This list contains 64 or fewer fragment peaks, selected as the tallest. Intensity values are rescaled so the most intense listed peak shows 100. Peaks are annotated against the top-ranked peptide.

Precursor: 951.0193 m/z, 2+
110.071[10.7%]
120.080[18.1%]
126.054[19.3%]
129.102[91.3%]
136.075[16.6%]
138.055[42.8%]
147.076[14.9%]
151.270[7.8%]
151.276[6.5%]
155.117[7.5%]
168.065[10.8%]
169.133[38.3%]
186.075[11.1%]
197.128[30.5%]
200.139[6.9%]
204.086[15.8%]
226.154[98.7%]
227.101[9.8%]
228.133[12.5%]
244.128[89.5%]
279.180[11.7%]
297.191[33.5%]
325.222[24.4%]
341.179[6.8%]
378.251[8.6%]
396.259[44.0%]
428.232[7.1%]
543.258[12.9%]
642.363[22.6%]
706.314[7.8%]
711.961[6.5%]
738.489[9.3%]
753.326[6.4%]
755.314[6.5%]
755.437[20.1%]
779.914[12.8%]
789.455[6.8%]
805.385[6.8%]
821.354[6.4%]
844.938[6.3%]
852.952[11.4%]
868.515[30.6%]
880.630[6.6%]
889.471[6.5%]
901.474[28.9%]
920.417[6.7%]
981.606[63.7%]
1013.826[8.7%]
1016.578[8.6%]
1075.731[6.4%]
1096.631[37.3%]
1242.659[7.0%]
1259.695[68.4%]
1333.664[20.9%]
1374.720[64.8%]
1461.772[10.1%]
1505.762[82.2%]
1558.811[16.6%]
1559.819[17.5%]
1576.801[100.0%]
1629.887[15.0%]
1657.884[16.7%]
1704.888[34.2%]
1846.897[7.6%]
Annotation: y1 (147.076), y2 (244.128), y6 (755.437), y7 (868.515), y8 (981.606), y9 (1096.631), y11 (1374.720), y12 (1505.762), y13 (1576.801), y14 (1704.888), y14++ (852.952), y15++ (901.474), b2 (197.128), b3 (325.222), b4 (396.259), b7 (805.385), b8 (920.417), b14 (1657.884), y2-NH3 (227.101), b4-H2O (378.251), a2 (169.133), a14 (1629.887), internal KA (200.139), internal PK (226.154), internal PKA (297.191), internal PKAM (428.232), internal PKAMD (543.258), Imm-Y (136.075)
Top hit: VPKAMDYDLLLRLEPQ, 0.90
PTMs: none
Precursor mass error: +5.9 ppm
Cleavages seen: 11 of 15
Organism: Homo sapiens

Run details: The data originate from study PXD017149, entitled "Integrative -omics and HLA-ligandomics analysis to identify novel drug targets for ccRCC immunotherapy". The sample originates from Homo sapiens. Sample details: material: tumor tissue; clinical group: clear cell renal cell carcinoma; extract: HLA class II peptides (Tü39 and L243 immunoprecipitation). The experiment did not involve protease digestion of the sample. Fragmentation: HCD; instrument: LTQ Orbitrap.